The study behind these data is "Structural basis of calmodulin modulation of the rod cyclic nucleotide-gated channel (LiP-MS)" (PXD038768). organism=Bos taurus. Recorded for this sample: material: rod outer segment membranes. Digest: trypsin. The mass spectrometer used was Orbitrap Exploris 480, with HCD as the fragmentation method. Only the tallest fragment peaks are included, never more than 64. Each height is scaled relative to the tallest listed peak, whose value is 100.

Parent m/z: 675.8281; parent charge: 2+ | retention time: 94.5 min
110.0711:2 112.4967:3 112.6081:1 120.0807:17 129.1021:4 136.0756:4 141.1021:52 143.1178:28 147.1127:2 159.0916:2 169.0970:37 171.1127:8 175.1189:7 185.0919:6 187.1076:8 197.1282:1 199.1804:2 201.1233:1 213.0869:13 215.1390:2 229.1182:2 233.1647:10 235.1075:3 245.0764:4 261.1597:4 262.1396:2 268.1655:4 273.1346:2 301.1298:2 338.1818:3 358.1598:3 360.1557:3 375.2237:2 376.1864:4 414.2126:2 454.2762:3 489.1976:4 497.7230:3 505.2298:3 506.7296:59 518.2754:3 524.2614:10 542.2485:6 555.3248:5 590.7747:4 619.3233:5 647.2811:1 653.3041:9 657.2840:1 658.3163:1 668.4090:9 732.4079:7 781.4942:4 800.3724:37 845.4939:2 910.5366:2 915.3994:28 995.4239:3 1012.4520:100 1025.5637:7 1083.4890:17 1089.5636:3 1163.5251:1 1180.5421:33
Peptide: AVPAPDFEWYR, probability 99%
Mods: none
Chemical formula: C65H87N15O17
Mass error: +0.9 ppm
Cleavages seen: 9 of 10
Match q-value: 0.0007
Protein match: Limbic system associated membrane protein (LSAMP, A0A3Q1MYV4)
Observed mass: 1349.642 Da
Interpreted peaks: 120.08 is immonium F, 136.08 is immonium Y, 141.10 is internal-PA-CO, 143.12 is a2+, 159.09 is immonium W, 169.10 is internal-PA, 171.11 is b2+, 175.12 is y1+, 185.09 is internal-PD-CO, 197.13 is internal-VP, 213.09 is internal-PD, 268.17 is b3+, 338.18 is y2+, 360.16 is internal-PDF, 489.20 is internal-PDFE, 497.72 is y7-H2O++, 506.73 is y7++, 524.26 is y3+, 542.25 is y8++, 590.77 is y9++, 653.30 is y4+, 657.28 is internal-PAPDFE, 800.37 is y5+, 915.40 is y6+, 995.42 is y7-NH3+, 1012.45 is y7+, 1083.49 is y8+, 1163.53 is y9-NH3+, 1180.54 is y9+